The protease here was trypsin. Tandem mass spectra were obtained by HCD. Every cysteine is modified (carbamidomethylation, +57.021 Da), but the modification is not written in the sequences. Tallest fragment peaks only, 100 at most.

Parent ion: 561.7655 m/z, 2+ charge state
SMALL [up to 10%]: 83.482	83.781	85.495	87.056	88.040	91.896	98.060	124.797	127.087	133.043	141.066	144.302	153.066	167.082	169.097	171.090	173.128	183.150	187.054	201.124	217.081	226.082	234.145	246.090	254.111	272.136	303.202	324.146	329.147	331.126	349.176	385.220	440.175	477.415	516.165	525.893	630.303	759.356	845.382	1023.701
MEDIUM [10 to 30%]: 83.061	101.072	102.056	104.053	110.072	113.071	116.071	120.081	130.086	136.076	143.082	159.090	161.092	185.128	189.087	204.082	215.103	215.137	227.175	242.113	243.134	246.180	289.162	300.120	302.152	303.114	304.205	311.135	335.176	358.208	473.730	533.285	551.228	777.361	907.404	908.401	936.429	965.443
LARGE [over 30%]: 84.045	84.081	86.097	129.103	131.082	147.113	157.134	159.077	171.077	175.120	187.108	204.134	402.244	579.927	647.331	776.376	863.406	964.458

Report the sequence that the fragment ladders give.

The precursor appears at m/z 561.7655 with charge 2+; its neutral mass is 1121.516 Da.

y series, read from the C-terminus, beginning at water plus a proton (19.018):
y1 175.120: +156.102 = R
y2 289.162: +114.042 = N
y3 402.244: +113.082 = L/I
y4 533.285: +131.041 = M
y5 647.331: +114.046 = N
y6 776.376: +129.045 = E
y7 863.406: +87.030 = S
y8 964.458: +101.052 = T
Mass difference, last y ion to MH+: 158.07 = possibly A + S, or G + T (order not shown)

That gives [158.07 Da]TSENMLNR; these steps do not settle the rest. L stands for leucine or isoleucine, which have the same mass.

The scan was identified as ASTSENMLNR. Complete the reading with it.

AS accounts for the 158.07 gap (calc. 158.069).
Total: 1121.514 Da calculated, 1121.516 Da from the precursor.

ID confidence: 99%
What each peak is:
  86.097 immonium L/I
  863.406 y7
  647.331 y5
  776.376 y6
  175.120 y1
  402.244 y3
  84.045 immonium E-18
  159.077 b2
  131.082 a2
  964.458 y8
  289.162 y2
  242.113 b3-18
  533.285 y4
  102.056 immonium E
  104.053 immonium M
  473.730 y8-18^2
  272.136 y2-17
  329.147 b4-18
  630.303 y5-17
  385.220 y3-17
  331.126 SEN internal
  87.056 immonium N
  141.066 b2-18